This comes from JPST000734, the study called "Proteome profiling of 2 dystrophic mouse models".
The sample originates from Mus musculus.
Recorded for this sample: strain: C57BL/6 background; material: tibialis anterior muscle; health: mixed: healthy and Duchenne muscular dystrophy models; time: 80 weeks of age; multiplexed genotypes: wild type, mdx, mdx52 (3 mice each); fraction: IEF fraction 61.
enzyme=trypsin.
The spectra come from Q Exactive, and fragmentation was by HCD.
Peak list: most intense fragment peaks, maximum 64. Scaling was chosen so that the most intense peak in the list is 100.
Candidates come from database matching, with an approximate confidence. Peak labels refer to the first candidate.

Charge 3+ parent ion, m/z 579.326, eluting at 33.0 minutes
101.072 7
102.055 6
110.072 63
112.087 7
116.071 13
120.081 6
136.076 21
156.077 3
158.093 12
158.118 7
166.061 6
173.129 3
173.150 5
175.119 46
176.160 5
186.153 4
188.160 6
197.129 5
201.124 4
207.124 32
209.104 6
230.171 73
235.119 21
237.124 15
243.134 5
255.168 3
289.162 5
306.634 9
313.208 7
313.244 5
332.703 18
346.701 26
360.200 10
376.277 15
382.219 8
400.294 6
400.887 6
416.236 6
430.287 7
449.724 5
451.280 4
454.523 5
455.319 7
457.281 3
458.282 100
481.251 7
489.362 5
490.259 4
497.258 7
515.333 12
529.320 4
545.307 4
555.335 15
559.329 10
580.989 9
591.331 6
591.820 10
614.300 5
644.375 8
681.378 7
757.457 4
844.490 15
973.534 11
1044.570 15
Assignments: b1 = 458.282; whole tag = 230.171; Imm-H = 110.072; y1 = 175.119; int. PH-28 = 207.124; b3^2+ = 346.701; int. PH = 235.119; y9 = 1044.570; b2 = 555.335; y7 = 844.490; y4 = 515.333; y1-17 = 158.093; y8 = 973.534; b4^2+ = 382.219; y5 = 644.375; Imm-Q = 101.072; b6-18^2+ = 481.251; a1 = 430.287; Imm-R-17 = 112.087; Imm-E = 102.055; int. HA = 209.104; int. LE = 243.134; y6 = 757.457; int. SL = 201.124; b6^2+ = 490.259; int. SL-28 = 173.129
Interpretation: (tmt)-K(succ)PHAESLELQVR
Assignment confidence: good
PTMs: a TMT 6/10/11-plex tag on the N-terminus and succinylation on K1; Formula: C73[13C]4H127N20[15N]O24; Explained intensity: 66%; Backbone bonds with an ion: 9 of 11; Protein: Extended synaptotagmin-1 (Esyt1, Q3U7R1); Protein positions: 842-853